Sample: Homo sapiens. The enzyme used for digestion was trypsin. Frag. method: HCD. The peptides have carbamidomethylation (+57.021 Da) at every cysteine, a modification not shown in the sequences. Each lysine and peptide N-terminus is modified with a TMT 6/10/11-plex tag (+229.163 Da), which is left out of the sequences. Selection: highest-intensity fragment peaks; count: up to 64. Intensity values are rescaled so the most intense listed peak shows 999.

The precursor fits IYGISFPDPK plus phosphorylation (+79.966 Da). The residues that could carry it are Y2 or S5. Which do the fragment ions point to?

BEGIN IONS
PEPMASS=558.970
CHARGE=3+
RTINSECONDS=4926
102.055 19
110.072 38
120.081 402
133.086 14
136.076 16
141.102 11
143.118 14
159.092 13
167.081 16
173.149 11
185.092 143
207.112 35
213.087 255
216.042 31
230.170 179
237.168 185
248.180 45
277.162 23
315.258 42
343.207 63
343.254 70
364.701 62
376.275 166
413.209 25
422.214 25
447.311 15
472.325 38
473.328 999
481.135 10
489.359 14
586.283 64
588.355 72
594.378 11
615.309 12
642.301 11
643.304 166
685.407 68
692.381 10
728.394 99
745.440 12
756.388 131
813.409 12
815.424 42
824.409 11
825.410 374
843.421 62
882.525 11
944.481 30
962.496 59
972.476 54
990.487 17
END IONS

The ion evidence from b2 at 586.283, b3 at 643.304 and b4 at 756.388 matches a modified Y2 and not a modification on S5. The modification is located at Y2, i.e. IY(+79.97)GISFPDPK.

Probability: 0.99
Assigned peaks: 376.275 y1, 473.328 y2, 237.168 y2(2+), 588.355 y3, 685.407 y4, 343.207 y4(2+), 343.254 b1, 586.283 b2, 643.304 b3, 756.388 b4, 843.421 b5, 990.487 b6, 825.410 b5-H2O, 972.476 b6-H2O, 315.258 a1, 615.309 a3, 728.394 a4, 815.424 a5, 962.496 a6, 185.092 PD-CO internal, 213.087 PD internal, 120.081 immonium F, 136.076 immonium Y, 216.042 immonium Y(ph), 230.170 cleaved tag